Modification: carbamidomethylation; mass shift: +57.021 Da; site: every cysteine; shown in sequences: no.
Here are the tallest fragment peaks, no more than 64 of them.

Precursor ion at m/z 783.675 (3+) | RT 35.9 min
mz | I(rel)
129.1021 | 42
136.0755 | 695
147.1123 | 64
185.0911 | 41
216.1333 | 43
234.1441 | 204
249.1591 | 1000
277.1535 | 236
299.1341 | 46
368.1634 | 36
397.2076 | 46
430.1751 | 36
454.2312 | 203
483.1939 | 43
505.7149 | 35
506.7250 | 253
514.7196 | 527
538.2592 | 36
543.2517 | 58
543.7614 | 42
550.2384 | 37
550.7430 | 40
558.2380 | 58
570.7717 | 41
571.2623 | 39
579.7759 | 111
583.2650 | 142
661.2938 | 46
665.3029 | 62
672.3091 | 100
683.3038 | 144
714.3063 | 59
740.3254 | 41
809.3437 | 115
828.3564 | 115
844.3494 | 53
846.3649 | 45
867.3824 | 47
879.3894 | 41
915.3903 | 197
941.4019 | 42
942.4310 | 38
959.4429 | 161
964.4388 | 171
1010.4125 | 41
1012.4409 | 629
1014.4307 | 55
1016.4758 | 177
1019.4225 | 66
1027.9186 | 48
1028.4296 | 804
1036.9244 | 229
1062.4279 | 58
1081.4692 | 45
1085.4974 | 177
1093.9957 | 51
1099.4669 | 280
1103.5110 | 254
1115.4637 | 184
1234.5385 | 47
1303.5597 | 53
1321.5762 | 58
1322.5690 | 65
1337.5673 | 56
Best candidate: YIGSNHSSLGSMSPSNM[Oxidation]EGYSK
Estimated probability: 98%
Elemental formula: C97H149N27O37S2; Calculated mass: 2348.0049 Da; Intensity explained: 71%; Cleavages seen: 14 of 21; Protein: Coxsackievirus and adenovirus receptor (CXADR, P78310); Observed mass: 2348.003 Da; Residues the ladder does not order: Y1-I2, G3-H6, P14-S15, N16-M17
Fragment annotation: y1-H2O (129.1021) | immonium Y (136.0755) | y1 (147.1123) | SP internal (185.0911) | y2-H2O (216.1333) | y2 (234.1441) | a2 (249.1591) | b2 (277.1535) | PSN internal (299.1341) | y3 (397.2076) | y4 (454.2312) | y9-H2O(2+) (505.7149) | y9(2+) (514.7196) | b11-H2O(2+) (543.2517) | y10(2+) (558.2380) | y5 (583.2650) | b13(2+) (661.2938) | b6 (672.3091) | b8-H2O (828.3564) | y7 (844.3494) | b8 (846.3649) | y8-CH4SO (867.3824) | b9-NH3 (942.4310) | b9 (959.4429) | y9-CH4SO (964.4388) | y9-H2O (1010.4125) | b10 (1016.4758) | y20-H2O(2+) (1027.9186) | y9 (1028.4296) | y20(2+) (1036.9244) | b11-H2O (1085.4974) | b11 (1103.5110) | y10 (1115.4637) | b12 (1234.5385) | b13-H2O (1303.5597) | b13 (1321.5762) | b13 M+1 (1322.5690)

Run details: Species sampled: Homo sapiens. Which fragmentation method? HCD.